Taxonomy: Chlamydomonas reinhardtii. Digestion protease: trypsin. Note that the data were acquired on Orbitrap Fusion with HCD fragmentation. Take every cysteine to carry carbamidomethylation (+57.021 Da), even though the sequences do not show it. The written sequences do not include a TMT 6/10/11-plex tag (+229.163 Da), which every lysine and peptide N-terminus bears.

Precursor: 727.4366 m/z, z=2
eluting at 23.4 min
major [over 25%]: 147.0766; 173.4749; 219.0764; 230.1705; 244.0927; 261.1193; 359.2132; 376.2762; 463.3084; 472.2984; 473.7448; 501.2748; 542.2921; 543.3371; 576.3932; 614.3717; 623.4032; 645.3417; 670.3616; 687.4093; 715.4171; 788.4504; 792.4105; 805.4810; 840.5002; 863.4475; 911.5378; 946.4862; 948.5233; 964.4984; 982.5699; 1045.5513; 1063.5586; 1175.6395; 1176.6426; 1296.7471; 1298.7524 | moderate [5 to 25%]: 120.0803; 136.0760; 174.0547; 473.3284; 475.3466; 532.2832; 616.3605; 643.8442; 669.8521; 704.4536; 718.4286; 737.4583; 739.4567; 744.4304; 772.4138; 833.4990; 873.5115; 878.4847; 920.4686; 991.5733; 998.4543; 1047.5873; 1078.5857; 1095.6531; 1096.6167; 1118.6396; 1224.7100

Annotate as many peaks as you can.
376.2762 y1 +K; 463.3084 y2 +S; 576.3932 y3 +L; 739.4567 y4 +Y; 840.5002 y5 +T; 911.5378 y6 +A; 982.5699 y7 +A; 1095.6531 y8 +L; 359.2132 b1 +Q[Deamidated]; 472.2984 b2 +L; 543.3371 b3 +A; 614.3717 b4 +A; 715.4171 b5 +T; 878.4847 b6 +Y; 991.5733 b7 +L; 1078.5857 b8 +S; 718.4286 p-H2O(2+); 136.0760 Imm-Y; 230.1705 cleaved tag

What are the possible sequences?
1. Q[Deamidated]LAATYLSK (confidence 99%)